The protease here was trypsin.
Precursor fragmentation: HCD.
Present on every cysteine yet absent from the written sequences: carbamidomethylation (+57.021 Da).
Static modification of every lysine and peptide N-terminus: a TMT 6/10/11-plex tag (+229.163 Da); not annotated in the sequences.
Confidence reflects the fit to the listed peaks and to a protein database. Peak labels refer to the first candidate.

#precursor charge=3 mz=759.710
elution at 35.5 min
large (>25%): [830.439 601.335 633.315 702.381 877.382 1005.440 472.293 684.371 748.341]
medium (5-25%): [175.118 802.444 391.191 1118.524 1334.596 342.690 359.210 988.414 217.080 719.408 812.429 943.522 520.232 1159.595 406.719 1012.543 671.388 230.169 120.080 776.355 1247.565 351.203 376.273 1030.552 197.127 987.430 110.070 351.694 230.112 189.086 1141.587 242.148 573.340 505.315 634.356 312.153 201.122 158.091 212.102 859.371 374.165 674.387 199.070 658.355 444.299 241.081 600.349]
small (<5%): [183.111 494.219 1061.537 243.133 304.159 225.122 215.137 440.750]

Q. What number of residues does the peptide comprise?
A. A total of 17 residues.

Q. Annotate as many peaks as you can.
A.
175.118 → y1 +R
304.159 → y2 +E
391.191 → y3 +S
520.232 → y4 +E
633.315 → y5 +L
748.341 → y6 +D
877.382 → y7 +E
1005.440 → y8 +Q
1118.524 → y9 +L
1247.565 → y10 +E
1334.596 → y11 +S
359.210 → b1 +E
472.293 → b2 +L
601.335 → b3 +E
702.381 → b4 +T
830.439 → b5 +Q
943.522 → b6 +I
1030.552 → b7 +S
1159.595 → b8 +E
158.091 → y1-NH3
374.165 → y3-NH3
859.371 → y7-H2O
987.430 → y8-H2O
988.414 → y8-NH3
494.219 → y8-H2O^2+
684.371 → b4-H2O
812.429 → b5-H2O
1012.543 → b7-H2O
1141.587 → b8-H2O
444.299 → a2
573.340 → a3
674.387 → a4
802.444 → a5
183.111 → internal IS-H2O
189.086 → internal SE-CO
199.070 → internal SE-H2O
201.122 → internal IS
212.102 → internal TQ-H2O
215.137 → internal LE-CO
217.080 → internal SE
225.122 → internal LE-H2O
230.112 → internal TQ
242.148 → internal QI
243.133 → internal LE
230.169 → tag ion

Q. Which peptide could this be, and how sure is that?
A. ELETQISELQEDLESER 0.99

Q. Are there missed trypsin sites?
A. There are none.

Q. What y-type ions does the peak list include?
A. y1, y2, y3, y4, y5, y6, y7, y8, y9, y10 and y11.

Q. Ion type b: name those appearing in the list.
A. b1, b2, b3, b4, b5, b6, b7 and b8.